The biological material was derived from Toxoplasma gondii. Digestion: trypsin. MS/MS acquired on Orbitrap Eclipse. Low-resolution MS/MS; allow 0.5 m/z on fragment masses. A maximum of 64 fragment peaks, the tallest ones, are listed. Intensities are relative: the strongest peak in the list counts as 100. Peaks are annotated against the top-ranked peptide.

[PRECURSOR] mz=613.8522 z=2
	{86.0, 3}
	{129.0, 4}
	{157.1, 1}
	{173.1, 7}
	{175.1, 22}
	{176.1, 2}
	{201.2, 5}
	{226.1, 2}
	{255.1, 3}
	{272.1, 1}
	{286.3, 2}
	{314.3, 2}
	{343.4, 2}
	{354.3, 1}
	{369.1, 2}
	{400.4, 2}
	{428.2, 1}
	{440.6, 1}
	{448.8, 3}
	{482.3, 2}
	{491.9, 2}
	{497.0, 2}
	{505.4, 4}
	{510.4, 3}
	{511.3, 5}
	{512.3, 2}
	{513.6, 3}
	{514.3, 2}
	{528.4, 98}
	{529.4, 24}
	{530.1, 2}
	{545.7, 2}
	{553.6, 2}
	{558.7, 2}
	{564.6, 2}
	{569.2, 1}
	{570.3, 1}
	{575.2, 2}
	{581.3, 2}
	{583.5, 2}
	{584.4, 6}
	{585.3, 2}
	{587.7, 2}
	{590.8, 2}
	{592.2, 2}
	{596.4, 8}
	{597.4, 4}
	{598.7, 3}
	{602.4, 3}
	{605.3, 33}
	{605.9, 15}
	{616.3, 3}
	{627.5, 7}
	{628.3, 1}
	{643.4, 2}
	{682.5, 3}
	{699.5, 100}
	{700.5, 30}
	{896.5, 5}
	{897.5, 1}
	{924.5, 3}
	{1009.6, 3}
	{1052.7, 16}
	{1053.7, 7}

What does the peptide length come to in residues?
10 amino acid residues.

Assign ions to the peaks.
- immonium L/I, 86.0
- a2, 173.1
- y1, 175.1
- b2, 201.2
- b3, 314.3
- y4-18, 510.4
- y4-17, 511.3
- y4, 528.4
- y4 M+1, 529.4
- b5, 584.4
- b5 M+1, 585.3
- precursor-18^2, 605.3
- y5, 643.4
- b6-17, 682.5
- b6, 699.5
- b6 M+1, 700.5
- b8, 924.5
- y8-17, 1009.6
- b9, 1052.7
- b9 M+1, 1053.7

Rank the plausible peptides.
SLLNRDPQKR 0.99

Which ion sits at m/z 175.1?
Peak at m/z 175.1, assigned y1: the last residue (R), charge 1+.